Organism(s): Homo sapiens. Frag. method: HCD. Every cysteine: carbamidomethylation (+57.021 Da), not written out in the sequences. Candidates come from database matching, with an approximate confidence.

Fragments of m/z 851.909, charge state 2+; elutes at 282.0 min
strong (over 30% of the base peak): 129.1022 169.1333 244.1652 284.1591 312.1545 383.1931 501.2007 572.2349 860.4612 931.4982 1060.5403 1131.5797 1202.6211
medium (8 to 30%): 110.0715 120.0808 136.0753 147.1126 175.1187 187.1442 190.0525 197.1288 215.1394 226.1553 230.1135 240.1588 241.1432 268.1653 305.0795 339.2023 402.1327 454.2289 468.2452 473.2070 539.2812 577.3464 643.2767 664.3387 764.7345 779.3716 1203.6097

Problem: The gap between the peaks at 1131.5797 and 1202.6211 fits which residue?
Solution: It works out to 71.0414, which fits alanine (A) (residue mass 71.0371).

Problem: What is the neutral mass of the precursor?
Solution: Computed: 1701.803 Da. Method: (m/z − 1.00728) × 2.

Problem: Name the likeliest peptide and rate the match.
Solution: (ac)-M(ox)DPVAAEAPGEAFLAR
Estimated confidence: confident

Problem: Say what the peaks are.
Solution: 175.1187 (y1); 577.3464 (y5); 860.4612 (y8); 931.4982 (y9); 1060.5403 (y10); 1131.5797 (y11); 1202.6211 (y12); 190.0525 (b1); 305.0795 (b2); 402.1327 (b3); 501.2007 (b4); 572.2349 (b5); 643.2767 (b6); 473.2070 (a4); 169.1333 (int. PV-CO); 197.1288 (int. PV); 268.1653 (int. PVA); 312.1545 (int. DPV); 339.2023 (int. PVAA); 383.1931 (int. DPVA); 468.2452 (int. PVAAE); 539.2812 (int. PVAAEA); 120.0808 (Imm-F)

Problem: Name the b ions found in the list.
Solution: b1, b2, b3, b4, b5 and b6.

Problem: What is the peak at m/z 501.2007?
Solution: m/z 501.2007 represents b4, namely the first 4 residues (MDPV), charge 1+.